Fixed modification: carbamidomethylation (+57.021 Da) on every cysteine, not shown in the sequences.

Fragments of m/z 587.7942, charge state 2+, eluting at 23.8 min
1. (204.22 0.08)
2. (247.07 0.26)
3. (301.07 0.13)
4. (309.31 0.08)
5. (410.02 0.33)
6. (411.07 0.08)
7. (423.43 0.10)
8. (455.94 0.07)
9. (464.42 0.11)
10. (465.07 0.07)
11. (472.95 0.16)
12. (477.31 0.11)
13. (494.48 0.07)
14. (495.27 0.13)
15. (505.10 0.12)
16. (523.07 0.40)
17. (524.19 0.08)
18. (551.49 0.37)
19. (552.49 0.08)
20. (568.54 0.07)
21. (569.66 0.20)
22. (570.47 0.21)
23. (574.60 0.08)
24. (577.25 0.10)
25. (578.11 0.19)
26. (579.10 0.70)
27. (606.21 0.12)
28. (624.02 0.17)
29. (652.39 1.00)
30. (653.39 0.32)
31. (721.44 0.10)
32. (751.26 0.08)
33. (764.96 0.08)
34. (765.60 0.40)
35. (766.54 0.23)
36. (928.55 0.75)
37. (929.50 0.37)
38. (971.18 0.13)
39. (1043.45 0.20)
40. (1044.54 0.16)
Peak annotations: 204.22 is y2 +GK, 464.42 is y4 +FL, 551.49 is y5 +S, 652.39 is y6 +T, 765.60 is y7 +L, 928.55 is y8 +Y, 465.07 is y8++, 1043.45 is y9 +D, 247.07 is b2 +MD, 410.02 is b3 +Y, 523.07 is b4 +L, 624.02 is b5 +T, 455.94 is y8-H2O++, 505.10 is b4-H2O, 606.21 is b5-H2O, 495.27 is a4, 579.10 is precursor-H2O++, 411.07 is b3 isotope, 524.19 is b4 isotope, 552.49 is y5 isotope, 653.39 is y6 isotope, 766.54 is y7 isotope, 929.50 is y8 isotope, 1044.54 is y9 isotope
Rank 1: MDYLTSFLGK 0.99
Modified residues: none
Precursor error: -0.1 ppm
Intensity explained: 78%
Bonds covered: 7 of 9
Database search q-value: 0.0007
Source protein: Uncharacterized protein (LEL_09371, A0A168C0K1)
Neutral mass: 1173.574 Da

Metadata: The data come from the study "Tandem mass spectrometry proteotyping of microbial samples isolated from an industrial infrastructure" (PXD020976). Microbial isolates from water of two industrial radionuclide storage pools were cultured and identified by tandem mass spectrometry proteotyping (phylopeptidomics). Each isolate proteome was analysed to determine its taxonomy, with no experimental comparison between conditions. Digestion enzyme: trypsin. Source instrument: LTQ Orbitrap. Fragment m/z values are accurate only to about 0.5.